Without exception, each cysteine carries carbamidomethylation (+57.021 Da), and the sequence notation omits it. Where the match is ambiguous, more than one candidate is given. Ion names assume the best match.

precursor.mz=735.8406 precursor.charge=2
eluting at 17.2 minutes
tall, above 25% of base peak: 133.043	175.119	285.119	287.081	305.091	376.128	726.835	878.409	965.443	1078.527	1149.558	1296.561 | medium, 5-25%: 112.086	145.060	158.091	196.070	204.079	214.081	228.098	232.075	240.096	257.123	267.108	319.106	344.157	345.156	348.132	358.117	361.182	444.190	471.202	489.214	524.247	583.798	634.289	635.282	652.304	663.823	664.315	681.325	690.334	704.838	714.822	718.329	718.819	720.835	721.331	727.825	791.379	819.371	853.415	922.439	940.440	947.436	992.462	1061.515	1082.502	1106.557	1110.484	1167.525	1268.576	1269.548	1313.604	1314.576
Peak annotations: 175.119 is y1, 361.182 is y3, 524.247 is y4, 652.304 is y5, 583.798 is y10²⁺, 663.823 is y11²⁺, 145.060 is b2, 305.091 is b3, 376.128 is b4, 489.214 is b5, 819.371 is b8, 947.436 is b9, 1110.484 is b10, 1167.525 is b11, 1296.561 is b12, 158.091 is y1-NH3, 344.157 is y3-NH3, 634.289 is y5-H2O, 635.282 is y5-NH3, 791.379 is y6-NH3, 878.409 is y7-NH3, 965.443 is y8-NH3, 1078.527 is y9-NH3, 1149.558 is y10-NH3, 287.081 is b3-H2O, 358.117 is b4-H2O, 471.202 is b5-H2O, 348.132 is a4, 1082.502 is a10, 1268.576 is a12, 726.835 is precursor-H2O²⁺, 204.079 is int CA-CO, 232.075 is int CA, 319.106 is int SCA, 345.156 is int CAL, 112.086 is R-NH3 immonium, 133.043 is C(cam) immonium
Potential peptides:
  GSCALSSRQYGER: 0.99
Chemical formula: C58H95N21O22S
Monoisotopic mass: 1469.6681 Da
Precursor error: -1.0 ppm
Backbone bonds with an ion: 9 of 12
Measured neutral mass: 1469.667 Da
Order not fixed by the main ion series: G1-S2, S6-R8

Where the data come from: Conditions of this sample: run type: standard. Method used for fragmentation: HCD. Origin: chemical peptide synthesis.